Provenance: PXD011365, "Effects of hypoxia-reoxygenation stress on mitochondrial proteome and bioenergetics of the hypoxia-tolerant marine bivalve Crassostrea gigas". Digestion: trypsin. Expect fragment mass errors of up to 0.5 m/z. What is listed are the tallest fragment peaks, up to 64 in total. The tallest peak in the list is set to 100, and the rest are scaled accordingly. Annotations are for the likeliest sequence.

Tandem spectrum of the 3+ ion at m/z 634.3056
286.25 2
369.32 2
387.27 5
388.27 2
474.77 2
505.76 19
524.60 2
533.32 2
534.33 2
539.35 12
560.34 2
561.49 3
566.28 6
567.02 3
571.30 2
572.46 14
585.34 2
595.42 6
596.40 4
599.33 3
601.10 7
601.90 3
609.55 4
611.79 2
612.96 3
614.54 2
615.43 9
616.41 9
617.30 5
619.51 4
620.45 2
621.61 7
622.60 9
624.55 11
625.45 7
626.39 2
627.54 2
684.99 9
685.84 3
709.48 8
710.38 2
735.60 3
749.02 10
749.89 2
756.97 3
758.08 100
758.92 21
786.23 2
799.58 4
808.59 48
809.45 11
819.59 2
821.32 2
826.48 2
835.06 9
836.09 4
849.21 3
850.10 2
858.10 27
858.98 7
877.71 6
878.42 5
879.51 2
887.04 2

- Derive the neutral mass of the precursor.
  It comes to 1899.895 Da, via (m/z − 1.00728) × 3.

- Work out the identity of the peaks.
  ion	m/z
y(11)++	709.48
y(12)++	758.08
y(12)+++	505.76
y(13)++	808.59
y(13)+++	539.35
y(14)++	858.10
y(14)+++	572.46
y(15)+++	615.43
b(3)	286.25
b(4)	387.27
y(12)-H2O++	749.02
b(4) isotope	388.27

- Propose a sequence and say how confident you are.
  GEVTPPEKDREC[+57.0215]IQDK, almost certain, 99%